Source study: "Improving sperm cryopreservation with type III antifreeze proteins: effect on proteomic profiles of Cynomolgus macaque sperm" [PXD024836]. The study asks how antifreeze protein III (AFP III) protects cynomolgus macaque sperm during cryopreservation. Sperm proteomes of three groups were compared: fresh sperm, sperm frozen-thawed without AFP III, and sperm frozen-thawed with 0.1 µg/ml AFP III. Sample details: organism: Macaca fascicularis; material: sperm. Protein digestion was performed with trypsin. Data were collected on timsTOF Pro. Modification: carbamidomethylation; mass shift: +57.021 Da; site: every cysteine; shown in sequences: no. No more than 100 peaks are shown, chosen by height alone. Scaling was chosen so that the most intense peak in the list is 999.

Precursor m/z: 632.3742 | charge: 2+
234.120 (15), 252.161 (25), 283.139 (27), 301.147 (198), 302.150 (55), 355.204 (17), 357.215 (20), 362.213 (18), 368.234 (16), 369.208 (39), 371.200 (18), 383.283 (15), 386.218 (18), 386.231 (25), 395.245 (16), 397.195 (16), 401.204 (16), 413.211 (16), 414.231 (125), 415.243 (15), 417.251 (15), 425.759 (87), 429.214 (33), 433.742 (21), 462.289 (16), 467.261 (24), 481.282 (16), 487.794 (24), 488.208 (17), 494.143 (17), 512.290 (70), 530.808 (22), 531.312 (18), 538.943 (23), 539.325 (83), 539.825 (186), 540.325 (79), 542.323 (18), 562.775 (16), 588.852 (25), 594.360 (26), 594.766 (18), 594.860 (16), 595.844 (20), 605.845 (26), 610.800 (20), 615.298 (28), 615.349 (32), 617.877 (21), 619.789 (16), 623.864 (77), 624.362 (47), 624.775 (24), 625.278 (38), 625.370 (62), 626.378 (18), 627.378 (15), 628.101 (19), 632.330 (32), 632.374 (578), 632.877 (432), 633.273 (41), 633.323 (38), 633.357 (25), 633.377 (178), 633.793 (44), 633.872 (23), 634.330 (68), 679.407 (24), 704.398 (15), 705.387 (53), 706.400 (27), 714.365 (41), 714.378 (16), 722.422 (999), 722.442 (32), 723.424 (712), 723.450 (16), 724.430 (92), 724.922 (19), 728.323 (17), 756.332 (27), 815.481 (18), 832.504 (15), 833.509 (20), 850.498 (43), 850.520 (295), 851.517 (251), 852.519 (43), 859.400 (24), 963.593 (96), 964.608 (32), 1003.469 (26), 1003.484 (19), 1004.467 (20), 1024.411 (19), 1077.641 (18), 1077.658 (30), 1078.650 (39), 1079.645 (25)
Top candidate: SVNIKPLVTHR
ID confidence: near certain
Calculated mass: 1262.7459 Da
Precursor mass error: -9.5 ppm
Bond coverage: 7 of 10
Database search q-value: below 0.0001
Precursor neutral mass: 1262.734 Da
Stretches of unproven order: V8-R11
Marked peaks: b3-18 (283.139), b3 (301.147), b3 M+1 (302.150), b4 (414.231), y7-17(2+) (417.251), y7(2+) (425.759), y4 (512.290), y9-17(2+) (530.808), y9-17(2+) M+1 (531.312), y9(2+) (539.325), b5 (542.323), y10(2+) (588.852), precursor-17(2+) (623.864), precursor-17(2+) M+1 (624.362), y5 (625.370), y5 M+1 (626.378), precursor(2+) (632.374), precursor(2+) M+1 (632.877), y6-17 (705.387), y6 (722.422), y6 M+1 (723.424), y6 M+2 (724.430), y7-18 (832.504), b8-18 (833.509), y7 (850.520), y7 M+1 (851.517), y7 M+2 (852.519), y8 (963.593), y9 (1077.658)